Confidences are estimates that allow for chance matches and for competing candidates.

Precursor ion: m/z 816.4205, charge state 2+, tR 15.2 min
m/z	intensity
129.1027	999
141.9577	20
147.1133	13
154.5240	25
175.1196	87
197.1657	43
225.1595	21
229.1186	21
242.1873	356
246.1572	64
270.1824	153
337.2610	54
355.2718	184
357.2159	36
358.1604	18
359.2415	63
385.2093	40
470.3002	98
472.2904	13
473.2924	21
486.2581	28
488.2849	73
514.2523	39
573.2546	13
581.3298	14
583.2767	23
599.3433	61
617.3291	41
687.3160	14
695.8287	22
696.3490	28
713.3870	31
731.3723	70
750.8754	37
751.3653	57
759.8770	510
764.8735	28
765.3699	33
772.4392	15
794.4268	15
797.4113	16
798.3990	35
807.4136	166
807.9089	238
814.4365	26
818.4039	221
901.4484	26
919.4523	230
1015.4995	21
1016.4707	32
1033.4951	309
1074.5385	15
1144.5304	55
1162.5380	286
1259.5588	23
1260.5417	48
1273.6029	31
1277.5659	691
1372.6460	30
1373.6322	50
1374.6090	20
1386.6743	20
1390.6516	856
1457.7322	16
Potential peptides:
#1 IKIDENTSNEEIAR	secure, 99%
Error: +6.3 ppm; Share of listed intensity explained: 76%; Cleavages seen: 13 of 13; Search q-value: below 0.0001; Protein: Conserved hypothetical archaeal protein (MMP0059, Q6M158); Position in protein: 21-34; Species: Methanococcus maripaludis
Ion assignments: 175.1196 -> y1; 225.1595 -> b2-NH3; 229.1186 -> ID internal; 242.1873 -> b2; 246.1572 -> y2; 337.2610 -> b3-H2O; 355.2718 -> b3; 357.2159 -> KID internal; 358.1604 -> IDE internal; 359.2415 -> y3; 470.3002 -> b4; 486.2581 -> KIDE internal; 488.2849 -> y4; 573.2546 -> y10-NH3++; 581.3298 -> b5-H2O; 599.3433 -> b5; 617.3291 -> y5; 687.3160 -> y12-NH3++; 695.8287 -> y12++; 713.3870 -> b6; 731.3723 -> y6; 750.8754 -> y13-H2O++; 751.3653 -> y13-NH3++; 759.8770 -> y13++; 797.4113 -> b7-NH3; 807.4136 -> prec-H2O++; 807.9089 -> prec-NH3++; 814.4365 -> b7; 818.4039 -> y7; 919.4523 -> y8; 1016.4707 -> y9-NH3; 1033.4951 -> y9; 1162.5380 -> y10; 1259.5588 -> y11-H2O; 1260.5417 -> y11-NH3; 1273.6029 -> b11; 1277.5659 -> y11; 1372.6460 -> y12-H2O; 1373.6322 -> y12-NH3; 1386.6743 -> b12; 1390.6516 -> y12

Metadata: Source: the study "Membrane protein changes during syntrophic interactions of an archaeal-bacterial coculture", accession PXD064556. The study's record names Nitratidesulfovibrio vulgaris str. Hildenborough and Methanococcus maripaludis S2. Sample conditions: material: whole cells; medium: CCMA medium, anaerobic, 37 °C; time: stationary phase. Proteins were subjected to digestion with trypsin. Fragmentation by HCD; spectra measured on Orbitrap Exploris 480.